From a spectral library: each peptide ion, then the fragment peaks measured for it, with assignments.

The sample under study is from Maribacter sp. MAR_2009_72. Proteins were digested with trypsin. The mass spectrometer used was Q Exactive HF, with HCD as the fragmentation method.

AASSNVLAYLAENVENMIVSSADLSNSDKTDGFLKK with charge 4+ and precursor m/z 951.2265
315.130 : 7 <internal AEN>; 348.192 : 11 <internal LAY>; 356.193 : 8; 513.228 : 9 <b6-NH3>; 530.257 : 19 <b6>
532.302 : 9; 592.382 : 24 <y5>; 597.819 : 10; 617.801 : 10; 643.341 : 11 <b7>
647.347 : 21; 714.379 : 15 <b8>; 762.365 : 7; 863.434 : 12 <y16^2+>; 867.473 : 8
877.443 : 17 <b9>; 906.953 : 35 <y17^2+>; 936.552 : 10 <y8>; 956.488 : 52 <y18^2+>; 990.526 : 12 <b10>
1013.029 : 34 <y19^2+>; 1022.516 : 11; 1063.589 : 8; 1078.549 : 14 <y20^2+>; 1135.571 : 22 <y21^2+>
1137.544 : 7; 1191.592 : 15 <y33^3+>; 1194.627 : 10; 1200.101 : 28 <y22^2+>; 1234.596 : 100
1249.623 : 10 <y23^2+>; 1293.701 : 10; 1306.651 : 11 <y24^2+>; 1339.686 : 13 <y12>; 1347.681 : 19
1406.714 : 11; 1407.188 : 12; 1446.751 : 10; 1452.768 : 9 <y13>; 1812.908 : 9 <y17>
ID confidence: confident

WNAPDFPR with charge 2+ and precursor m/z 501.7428
70.066 : 52 <Imm-P>; 72.081 : 27; 84.081 : 26; 86.097 : 97; 110.071 : 13
120.081 : 52 <Imm-F>; 129.102 : 47; 130.065 : 13; 130.087 : 9; 132.081 : 12
136.076 : 14; 147.112 : 16; 159.091 : 100 <Imm-W>; 170.060 : 50; 175.119 : 19 <y1>
187.086 : 15; 191.117 : 17; 213.374 : 10; 214.097 : 30; 215.139 : 13
255.144 : 10 <y2-NH3>; 272.170 : 17 <y2>; 284.102 : 64 <b2-NH3>; 301.128 : 43 <b2>; 310.119 : 30
316.164 : 24 <y5^2+>; 338.112 : 19; 344.706 : 9; 355.140 : 11 <b3-NH3>; 372.166 : 11 <b3>
393.232 : 45; 419.240 : 61 <y3>; 534.268 : 17 <y4>; 604.321 : 10; 631.318 : 83 <y5>
688.404 : 18; 702.356 : 47 <y6>; 785.454 : 15; 799.377 : 10 <y7-NH3>; 816.396 : 31 <y7>
ID confidence: confident

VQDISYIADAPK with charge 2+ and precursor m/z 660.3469
110.071 : 90; 117.102 : 69; 120.081 : 13; 129.102 : 30 <y1-H2O>; 136.076 : 24 <Imm-Y>
147.112 : 19 <y1>; 166.098 : 18; 175.119 : 35; 195.087 : 19; 199.180 : 60
200.138 : 12 <a2>; 201.123 : 10 <internal IS>; 211.106 : 42 <b2-NH3>; 227.175 : 30; 228.134 : 88 <b2>
239.113 : 42; 244.093 : 42 <internal QD>; 244.165 : 46 <y2>; 251.101 : 15 <internal SY>; 315.202 : 30 <y3>
343.161 : 89 <b3>; 430.231 : 15 <y4>; 461.199 : 16; 501.266 : 34 <y5>; 564.795 : 14
601.803 : 27 <y11-H2O^2+>; 602.295 : 11 <y11-NH3^2+>; 614.350 : 28 <y6>; 622.320 : 13; 642.364 : 15
679.336 : 12; 736.870 : 12; 768.866 : 23; 777.412 : 27 <y7>; 864.444 : 84 <y8>
869.931 : 73; 925.443 : 11; 977.529 : 34 <y9>; 1092.555 : 100 <y10>; 1203.593 : 12 <y11-NH3>
ID confidence: confident

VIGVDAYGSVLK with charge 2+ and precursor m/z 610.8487
86.097 : 100 <Imm-L/I>; 87.056 : 5; 104.053 : 5; 110.071 : 22; 120.081 : 13
129.102 : 33 <y1-H2O>; 130.086 : 11 <y1-NH3>; 136.076 : 21 <Imm-Y>; 147.113 : 21 <y1>; 159.091 : 8
170.092 : 7; 171.113 : 8 <internal IG>; 173.129 : 6; 175.119 : 5; 185.165 : 77 <a2>
201.124 : 7; 202.082 : 6; 213.160 : 25 <b2>; 218.095 : 5; 226.118 : 5
260.197 : 11 <y2>; 270.181 : 16 <b3>; 294.182 : 8; 315.166 : 5; 334.140 : 7
341.258 : 5; 352.150 : 8; 488.262 : 11; 496.299 : 7; 503.321 : 6 <y5>
505.306 : 12; 615.312 : 5; 666.381 : 6 <y6>; 737.415 : 9 <y7>; 831.385 : 11
852.445 : 21 <y8>; 872.548 : 6; 911.516 : 6; 944.480 : 5; 1008.536 : 46 <y10>
ID confidence: confident

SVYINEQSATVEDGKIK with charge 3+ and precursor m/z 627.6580
136.075 : 62 <Imm-Y>; 143.118 : 7; 147.112 : 8 <y1>; 159.113 : 100 <a2>; 173.128 : 10 <internal TV-CO>
183.112 : 19 <internal TV-H2O>; 187.107 : 23 <b2>; 201.123 : 9 <internal TV>; 216.098 : 7 <internal QS>; 216.134 : 9
228.134 : 6 <internal IN>; 244.092 : 13 <internal NE>; 249.159 : 35 <internal YI-CO>; 254.149 : 24; 260.197 : 6 <y2>
272.159 : 8 <y5-NH3^2+>; 276.166 : 43; 277.151 : 9 <internal YI>; 350.172 : 13 <b3>; 372.150 : 10 <internal NEQ>
390.208 : 8; 391.195 : 15 <internal YIN>; 445.313 : 14 <y4>; 560.341 : 10 <y5>; 689.381 : 19 <y6>
709.857 : 13 <y13^2+>; 754.876 : 7; 755.370 : 13; 755.861 : 9; 788.454 : 13 <y7>
840.419 : 7; 847.931 : 8 <y15^2+>; 887.457 : 22; 888.446 : 25; 889.492 : 27 <y8>
960.536 : 16 <y9>; 1047.565 : 32 <y10>; 1158.598 : 7 <y11-NH3>; 1175.624 : 10 <y11>; 1418.715 : 7 <y13>
ID confidence: confident

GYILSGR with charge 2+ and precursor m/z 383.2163
70.065 : 4; 72.081 : 14; 74.060 : 6; 86.097 : 100 <Imm-L/I>; 120.081 : 11
129.066 : 3; 136.076 : 31 <Imm-Y>; 137.910 : 2; 145.096 : 2; 158.092 : 8 <y1-NH3>
169.097 : 2; 175.119 : 12 <y1>; 193.097 : 84 <a2>; 197.129 : 2; 199.181 : 12 <internal IL-CO>
201.123 : 3 <internal LS>; 213.380 : 4; 221.092 : 26 <b2>; 227.175 : 5 <internal IL>; 232.140 : 7 <y2>
235.106 : 4; 249.159 : 3; 263.103 : 3; 264.168 : 2 <y5-H2O^2+>; 302.146 : 5 <y3-NH3>
304.096 : 3; 319.172 : 43 <y3>; 334.176 : 6 <b3>; 403.031 : 2; 414.244 : 4 <y4-H2O>
415.224 : 3; 432.188 : 4; 432.256 : 83 <y4>; 451.260 : 2; 533.514 : 2
545.245 : 3; 545.339 : 50 <y5>; 550.333 : 3; 557.268 : 3; 564.313 : 2
ID confidence: confident